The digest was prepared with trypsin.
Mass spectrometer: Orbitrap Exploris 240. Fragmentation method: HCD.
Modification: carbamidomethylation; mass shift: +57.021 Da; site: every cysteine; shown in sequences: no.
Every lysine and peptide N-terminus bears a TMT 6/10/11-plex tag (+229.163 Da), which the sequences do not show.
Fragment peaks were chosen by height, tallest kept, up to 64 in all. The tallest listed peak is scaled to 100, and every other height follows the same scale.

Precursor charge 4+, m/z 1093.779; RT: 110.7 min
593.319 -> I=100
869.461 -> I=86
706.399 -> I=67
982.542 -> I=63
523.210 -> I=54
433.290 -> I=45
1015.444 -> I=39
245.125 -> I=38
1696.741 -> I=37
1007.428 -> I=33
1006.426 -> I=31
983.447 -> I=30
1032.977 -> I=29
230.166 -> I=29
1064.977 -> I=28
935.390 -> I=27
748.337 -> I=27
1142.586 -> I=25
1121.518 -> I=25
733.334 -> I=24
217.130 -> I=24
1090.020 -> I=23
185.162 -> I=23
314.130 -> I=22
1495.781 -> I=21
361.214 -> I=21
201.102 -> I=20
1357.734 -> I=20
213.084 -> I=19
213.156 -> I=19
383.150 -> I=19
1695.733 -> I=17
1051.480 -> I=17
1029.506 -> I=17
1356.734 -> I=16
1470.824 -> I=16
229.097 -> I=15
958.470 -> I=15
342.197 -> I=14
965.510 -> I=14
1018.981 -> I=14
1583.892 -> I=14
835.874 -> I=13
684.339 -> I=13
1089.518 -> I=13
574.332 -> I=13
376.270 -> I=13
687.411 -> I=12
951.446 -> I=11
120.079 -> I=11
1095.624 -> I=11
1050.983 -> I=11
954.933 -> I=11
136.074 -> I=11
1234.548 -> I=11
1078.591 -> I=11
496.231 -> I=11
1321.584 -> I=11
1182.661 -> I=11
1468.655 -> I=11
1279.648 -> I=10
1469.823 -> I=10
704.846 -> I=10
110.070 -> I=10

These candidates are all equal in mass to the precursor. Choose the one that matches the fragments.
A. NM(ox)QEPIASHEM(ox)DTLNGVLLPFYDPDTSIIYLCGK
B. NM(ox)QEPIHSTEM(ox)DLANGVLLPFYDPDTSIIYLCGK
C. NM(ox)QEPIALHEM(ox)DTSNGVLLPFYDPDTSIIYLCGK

Best fit: C

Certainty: 99%
Fragment ions:
110.070 → Imm-H
120.079 → Imm-F
136.074 → Imm-Y
185.162 → int VL-CO
213.084 → int DP
213.156 → int VL
217.130 → int PF-CO
230.166 → intact tag
245.125 → int PF
314.130 → int PDT
376.270 → y1
433.290 → y2
523.210 → int PFYD
593.319 → y3
684.339 → b4-CH4SO
704.846 → b10²⁺
706.399 → y4
748.337 → b4
835.874 → b12²⁺
869.461 → y5
958.470 → b6
965.510 → y6-NH3
982.542 → y6
1015.444 → b16²⁺
1029.506 → b7
1064.977 → b17²⁺
1078.591 → y7-NH3
1089.518 → parent-NH3⁴⁺
1095.624 → y7
1121.518 → b18²⁺
1142.586 → b8
1182.661 → y8
1279.648 → b9
1495.781 → y11